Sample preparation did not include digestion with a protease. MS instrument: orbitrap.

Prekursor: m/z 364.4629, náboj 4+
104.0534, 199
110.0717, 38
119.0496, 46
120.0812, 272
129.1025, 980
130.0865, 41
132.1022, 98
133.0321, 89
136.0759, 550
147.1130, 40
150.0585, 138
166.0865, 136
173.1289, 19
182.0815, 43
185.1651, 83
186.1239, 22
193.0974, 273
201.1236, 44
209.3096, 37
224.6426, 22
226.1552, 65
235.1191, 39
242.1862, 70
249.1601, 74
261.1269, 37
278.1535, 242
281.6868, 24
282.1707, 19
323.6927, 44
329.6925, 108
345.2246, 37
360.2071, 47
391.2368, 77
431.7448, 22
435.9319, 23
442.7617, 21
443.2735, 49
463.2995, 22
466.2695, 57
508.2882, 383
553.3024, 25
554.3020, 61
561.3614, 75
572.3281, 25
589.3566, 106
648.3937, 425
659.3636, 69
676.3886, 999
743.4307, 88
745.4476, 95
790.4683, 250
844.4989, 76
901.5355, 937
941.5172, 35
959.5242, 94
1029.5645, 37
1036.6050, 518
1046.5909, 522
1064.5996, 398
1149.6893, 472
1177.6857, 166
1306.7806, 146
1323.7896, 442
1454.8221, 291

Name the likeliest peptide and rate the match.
{"RRYLSPKYIKM": "99%"}

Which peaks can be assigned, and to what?
b(5) 676.3886
b(7) 901.5355
Y immonium 136.0759
b(8)-H2O 1046.5909
a(8) 1036.6050
a(9) 1149.6893
a(5) 648.3937
b(8) 1064.5996
parent 1454.8221
y(2) 278.1535
M immonium 104.0534
b(9) 1177.6857
y(1) 150.0585
b(5)-H2O^2 329.6925
b(4) 589.3566
y(3) 391.2368
a(4) 561.3614
internal IK 242.1862
b(5)-NH3 659.3636
internal PK 226.1552
y(4) 554.3020
parent-NH3^4 360.2071
internal LS 201.1236
y(2)-NH3 261.1269
b(4)-NH3 572.3281
b(10)^3 435.9319
b(7)-NH3^2 442.7617
internal LS-CO 173.1289

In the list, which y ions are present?
y1, y2, y3 and y4.